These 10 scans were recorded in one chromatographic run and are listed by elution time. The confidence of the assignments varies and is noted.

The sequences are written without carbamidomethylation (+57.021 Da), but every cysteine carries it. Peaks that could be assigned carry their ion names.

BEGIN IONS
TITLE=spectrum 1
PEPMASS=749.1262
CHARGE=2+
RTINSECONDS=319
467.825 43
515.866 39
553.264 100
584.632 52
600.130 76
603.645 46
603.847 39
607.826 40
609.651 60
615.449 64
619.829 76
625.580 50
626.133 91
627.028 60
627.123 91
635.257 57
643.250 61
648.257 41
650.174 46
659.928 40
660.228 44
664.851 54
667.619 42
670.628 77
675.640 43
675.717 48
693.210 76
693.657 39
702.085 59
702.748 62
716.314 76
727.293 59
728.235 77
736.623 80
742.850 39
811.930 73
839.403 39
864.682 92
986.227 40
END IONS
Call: unassigned

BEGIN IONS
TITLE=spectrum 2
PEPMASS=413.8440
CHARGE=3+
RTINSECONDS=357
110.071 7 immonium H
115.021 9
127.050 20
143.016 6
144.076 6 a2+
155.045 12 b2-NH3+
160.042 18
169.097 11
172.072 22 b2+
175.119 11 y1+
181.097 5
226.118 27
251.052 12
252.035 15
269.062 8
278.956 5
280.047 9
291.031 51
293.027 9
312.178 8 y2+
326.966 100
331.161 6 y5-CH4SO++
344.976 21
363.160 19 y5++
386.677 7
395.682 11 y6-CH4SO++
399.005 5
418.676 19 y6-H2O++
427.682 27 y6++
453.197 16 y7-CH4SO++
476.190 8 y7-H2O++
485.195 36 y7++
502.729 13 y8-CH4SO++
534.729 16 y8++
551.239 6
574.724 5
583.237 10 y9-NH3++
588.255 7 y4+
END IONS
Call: GNVDEHEM[Oxidation]HR
Confidence: near certain
PTMs: oxidation on M8 | Precursor error: +0.3 ppm | Cleavages seen: 7 of 9

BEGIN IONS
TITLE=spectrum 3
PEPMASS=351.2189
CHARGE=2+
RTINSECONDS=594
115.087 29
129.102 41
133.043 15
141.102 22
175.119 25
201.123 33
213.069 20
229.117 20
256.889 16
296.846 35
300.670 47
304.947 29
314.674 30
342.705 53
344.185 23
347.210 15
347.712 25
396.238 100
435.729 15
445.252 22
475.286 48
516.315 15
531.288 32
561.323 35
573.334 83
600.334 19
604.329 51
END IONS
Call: no confident match

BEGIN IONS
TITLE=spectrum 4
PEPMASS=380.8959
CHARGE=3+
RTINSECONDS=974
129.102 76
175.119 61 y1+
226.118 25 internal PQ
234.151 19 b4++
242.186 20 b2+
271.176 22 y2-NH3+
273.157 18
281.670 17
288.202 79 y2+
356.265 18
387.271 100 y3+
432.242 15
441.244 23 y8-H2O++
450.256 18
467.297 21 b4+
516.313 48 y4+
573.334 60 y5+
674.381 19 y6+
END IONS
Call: KLPQTGEVIR
Confidence: near certain
PTMs: none | Precursor error: -0.3 ppm | Cleavages seen: 7 of 9

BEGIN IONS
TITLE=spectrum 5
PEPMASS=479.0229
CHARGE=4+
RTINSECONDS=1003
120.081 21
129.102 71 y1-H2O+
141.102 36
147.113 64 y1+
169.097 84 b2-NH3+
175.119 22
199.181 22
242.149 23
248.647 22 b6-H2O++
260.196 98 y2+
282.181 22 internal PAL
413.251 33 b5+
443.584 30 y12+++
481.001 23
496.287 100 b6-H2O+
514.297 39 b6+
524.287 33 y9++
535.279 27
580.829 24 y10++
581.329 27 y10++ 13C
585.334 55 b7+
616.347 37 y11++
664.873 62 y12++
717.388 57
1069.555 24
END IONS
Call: KGGGLTAPALTEKDKADIK
Confidence: very likely
PTMs: none | Precursor error: -0.2 ppm | Cleavages seen: 8 of 18

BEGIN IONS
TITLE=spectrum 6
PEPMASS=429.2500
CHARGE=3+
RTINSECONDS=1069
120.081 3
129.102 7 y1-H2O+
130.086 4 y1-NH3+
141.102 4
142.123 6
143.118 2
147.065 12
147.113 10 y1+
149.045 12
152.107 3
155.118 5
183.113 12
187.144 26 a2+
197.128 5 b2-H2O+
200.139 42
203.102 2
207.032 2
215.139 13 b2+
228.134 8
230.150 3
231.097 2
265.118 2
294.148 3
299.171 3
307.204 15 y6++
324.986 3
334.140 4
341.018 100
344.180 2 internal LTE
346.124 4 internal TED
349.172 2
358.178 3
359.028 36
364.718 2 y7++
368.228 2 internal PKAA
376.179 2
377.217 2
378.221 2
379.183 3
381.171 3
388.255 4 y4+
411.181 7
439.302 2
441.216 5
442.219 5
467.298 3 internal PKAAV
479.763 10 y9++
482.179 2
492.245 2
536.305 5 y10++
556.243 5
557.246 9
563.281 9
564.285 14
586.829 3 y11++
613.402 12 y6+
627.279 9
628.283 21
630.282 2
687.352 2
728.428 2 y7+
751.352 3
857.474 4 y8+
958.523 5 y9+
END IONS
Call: ITLTEDPKAAVK
Confidence: toss-up
Runners-up: LTLTEDPKAAVK - toss-up
The I/L forms fit the peaks equally well.

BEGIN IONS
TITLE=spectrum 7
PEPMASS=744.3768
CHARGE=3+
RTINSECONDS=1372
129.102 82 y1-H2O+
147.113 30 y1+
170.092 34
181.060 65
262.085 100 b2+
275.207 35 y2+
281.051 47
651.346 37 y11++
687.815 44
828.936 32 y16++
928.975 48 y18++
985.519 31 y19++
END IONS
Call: NM[Oxidation]IEAGAAGVHFEDQLASVKK
Confidence: very likely
PTMs: oxidation on M2 | Precursor error: +1.5 ppm | Cleavages seen: 6 of 20

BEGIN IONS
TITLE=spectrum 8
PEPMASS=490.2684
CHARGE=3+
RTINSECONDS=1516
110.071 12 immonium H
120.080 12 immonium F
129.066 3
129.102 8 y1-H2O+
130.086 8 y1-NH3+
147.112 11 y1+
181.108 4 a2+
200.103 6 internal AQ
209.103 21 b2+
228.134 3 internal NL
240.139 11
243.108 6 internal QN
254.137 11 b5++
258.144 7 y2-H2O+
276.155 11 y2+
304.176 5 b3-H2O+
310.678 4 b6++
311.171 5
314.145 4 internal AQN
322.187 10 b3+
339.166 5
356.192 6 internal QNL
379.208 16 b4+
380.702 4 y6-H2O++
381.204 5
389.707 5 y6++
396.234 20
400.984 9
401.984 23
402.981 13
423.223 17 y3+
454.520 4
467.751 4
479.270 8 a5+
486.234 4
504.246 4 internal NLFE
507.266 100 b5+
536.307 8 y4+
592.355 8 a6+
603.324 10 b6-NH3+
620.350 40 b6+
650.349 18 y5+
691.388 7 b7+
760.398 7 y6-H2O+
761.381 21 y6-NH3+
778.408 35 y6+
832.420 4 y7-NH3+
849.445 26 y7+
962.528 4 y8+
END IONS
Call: HAIGQLAQNLFEK
Confidence: near certain
PTMs: none | Precursor error: -0.0 ppm | Cleavages seen: 11 of 12

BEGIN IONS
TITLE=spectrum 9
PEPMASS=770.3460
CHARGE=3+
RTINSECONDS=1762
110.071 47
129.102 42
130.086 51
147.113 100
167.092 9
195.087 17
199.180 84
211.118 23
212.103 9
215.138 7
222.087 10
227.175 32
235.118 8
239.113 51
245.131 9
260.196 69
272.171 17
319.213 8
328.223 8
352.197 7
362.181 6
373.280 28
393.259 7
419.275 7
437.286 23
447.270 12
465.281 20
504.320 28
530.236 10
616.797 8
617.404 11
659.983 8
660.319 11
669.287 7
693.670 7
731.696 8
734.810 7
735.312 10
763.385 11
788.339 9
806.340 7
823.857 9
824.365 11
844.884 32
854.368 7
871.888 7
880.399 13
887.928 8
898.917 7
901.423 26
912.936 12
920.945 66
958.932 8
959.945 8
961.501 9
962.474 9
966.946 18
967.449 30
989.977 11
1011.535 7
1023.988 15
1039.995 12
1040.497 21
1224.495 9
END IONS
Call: no reliable match

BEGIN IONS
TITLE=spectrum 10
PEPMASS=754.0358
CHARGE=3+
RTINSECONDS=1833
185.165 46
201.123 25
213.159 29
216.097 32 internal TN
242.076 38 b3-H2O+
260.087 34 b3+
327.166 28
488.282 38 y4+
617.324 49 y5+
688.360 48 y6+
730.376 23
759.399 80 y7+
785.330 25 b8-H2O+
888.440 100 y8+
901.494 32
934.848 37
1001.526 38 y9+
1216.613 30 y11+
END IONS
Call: GSDIEETALQTNLEAAEEIAR
Confidence: very likely
PTMs: none | Precursor error: -0.5 ppm | Cleavages seen: 8 of 20

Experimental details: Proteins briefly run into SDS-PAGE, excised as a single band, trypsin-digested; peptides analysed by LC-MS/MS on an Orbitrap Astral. The sample: material: biological traces on historical clothing; extract: SDS-PAGE single band, trypsin digest. Protein cleavage by trypsin. The data come from Orbitrap Astral.